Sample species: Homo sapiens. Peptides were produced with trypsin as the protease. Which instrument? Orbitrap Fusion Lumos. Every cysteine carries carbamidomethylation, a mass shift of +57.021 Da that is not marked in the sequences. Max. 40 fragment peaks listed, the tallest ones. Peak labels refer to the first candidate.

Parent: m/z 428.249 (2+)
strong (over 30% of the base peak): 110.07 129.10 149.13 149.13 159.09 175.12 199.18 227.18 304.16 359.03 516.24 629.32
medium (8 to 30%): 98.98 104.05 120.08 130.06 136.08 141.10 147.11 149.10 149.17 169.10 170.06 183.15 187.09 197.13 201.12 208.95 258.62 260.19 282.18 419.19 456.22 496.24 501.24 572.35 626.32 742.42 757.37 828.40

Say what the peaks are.
y2 at 304.16; a2 at 199.18; y4 at 516.24; b2 at 227.18; y5 at 629.32; y1 at 175.12; y4^2+ at 258.62; y3 at 419.19

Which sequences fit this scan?
1. LLLPDER (99%)

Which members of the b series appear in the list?
b2.

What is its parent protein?
Equilibrative nucleoside transporter 4 (SLC29A4, Q7RTT9), residues 222 to 228.